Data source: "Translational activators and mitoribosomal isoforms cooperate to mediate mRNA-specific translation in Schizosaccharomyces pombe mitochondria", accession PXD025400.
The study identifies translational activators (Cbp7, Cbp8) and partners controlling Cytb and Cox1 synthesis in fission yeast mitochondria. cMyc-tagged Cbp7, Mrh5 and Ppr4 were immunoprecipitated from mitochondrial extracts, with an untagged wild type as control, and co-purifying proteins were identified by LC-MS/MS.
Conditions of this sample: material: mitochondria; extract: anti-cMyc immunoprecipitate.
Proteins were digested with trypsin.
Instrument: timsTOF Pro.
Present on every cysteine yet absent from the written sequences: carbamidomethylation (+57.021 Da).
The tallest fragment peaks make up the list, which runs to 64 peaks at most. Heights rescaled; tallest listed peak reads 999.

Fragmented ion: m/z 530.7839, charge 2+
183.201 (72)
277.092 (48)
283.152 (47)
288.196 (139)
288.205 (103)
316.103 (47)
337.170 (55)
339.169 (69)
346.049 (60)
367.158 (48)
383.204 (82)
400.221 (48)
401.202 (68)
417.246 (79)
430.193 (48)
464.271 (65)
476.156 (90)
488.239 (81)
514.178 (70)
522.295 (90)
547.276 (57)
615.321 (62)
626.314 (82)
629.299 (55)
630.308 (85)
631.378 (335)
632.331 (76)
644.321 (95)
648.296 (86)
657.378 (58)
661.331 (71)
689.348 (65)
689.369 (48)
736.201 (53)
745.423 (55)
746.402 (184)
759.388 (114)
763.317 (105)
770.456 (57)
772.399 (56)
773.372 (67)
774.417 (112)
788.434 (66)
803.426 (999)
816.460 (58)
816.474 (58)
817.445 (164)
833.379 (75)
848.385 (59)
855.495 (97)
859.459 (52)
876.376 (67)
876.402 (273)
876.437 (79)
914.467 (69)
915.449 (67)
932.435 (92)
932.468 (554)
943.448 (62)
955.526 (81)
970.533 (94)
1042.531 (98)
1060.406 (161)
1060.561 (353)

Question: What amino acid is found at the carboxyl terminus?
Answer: R, that is, arginine.

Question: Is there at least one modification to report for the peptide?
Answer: No modification to report.

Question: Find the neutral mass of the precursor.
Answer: M = (m/z − 1.00728) × 2 = 1059.553 Da.

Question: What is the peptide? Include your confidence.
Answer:
1. KEGDTIELR (0.99)

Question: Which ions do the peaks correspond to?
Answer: 288.205 = y2; 400.221 = y3-NH3; 417.246 = y3; 430.193 = b4; 626.314 = b6-H2O; 631.378 = y5; 644.321 = b6; 746.402 = y6; 773.372 = b7; 803.426 = y7; 914.467 = y8-H2O; 915.449 = y8-NH3; 932.468 = y8; 1060.561 = p

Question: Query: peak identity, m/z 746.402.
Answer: m/z 746.402 is due to y6, that is, the last 6 residues (DTIELR), charge 1+.

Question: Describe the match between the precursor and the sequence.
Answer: Referenced to the computed m/z of 530.7853, the error is -2.6 ppm.

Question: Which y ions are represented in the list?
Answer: y2, y3, y5, y6, y7 and y8.

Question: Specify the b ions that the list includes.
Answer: b4, b6 and b7.